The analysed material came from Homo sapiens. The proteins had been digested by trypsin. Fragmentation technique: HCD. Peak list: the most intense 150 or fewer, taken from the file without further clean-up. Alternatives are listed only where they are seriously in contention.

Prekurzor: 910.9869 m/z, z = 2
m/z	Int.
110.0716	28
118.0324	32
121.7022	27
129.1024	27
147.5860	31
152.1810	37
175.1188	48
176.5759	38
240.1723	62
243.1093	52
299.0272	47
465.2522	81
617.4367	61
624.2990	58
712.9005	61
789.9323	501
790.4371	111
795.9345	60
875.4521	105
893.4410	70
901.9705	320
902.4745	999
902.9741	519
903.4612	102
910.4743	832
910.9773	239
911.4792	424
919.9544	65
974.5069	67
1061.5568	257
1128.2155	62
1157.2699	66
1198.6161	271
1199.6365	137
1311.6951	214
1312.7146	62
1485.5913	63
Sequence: QNPGILHSVSGGLQ(+0.98)SAVR [90%]
Formula: C77H129N25O26
Calculated mass: 1819.9541 Da
Mass error: +2.8 ppm
Intensity explained: 67%
Protein match: Proto-oncogene Wnt-1 (WNT1, P04628)
Residues: 74-91
Measured neutral mass: 1819.959 Da
Marked peaks:
mz,ion
902.47,prec-NH3++
902.97,prec-NH3++ 13C
789.93,y16++
911.48,prec++ 13C
901.97,prec-H2O++
1198.62,y12+
1061.56,y11+
910.98,prec++
1311.70,y13+
790.44,y16++ 13C
875.45,y9+
712.90,y14++
243.11,b2+
175.12,y1+
110.07,immonium H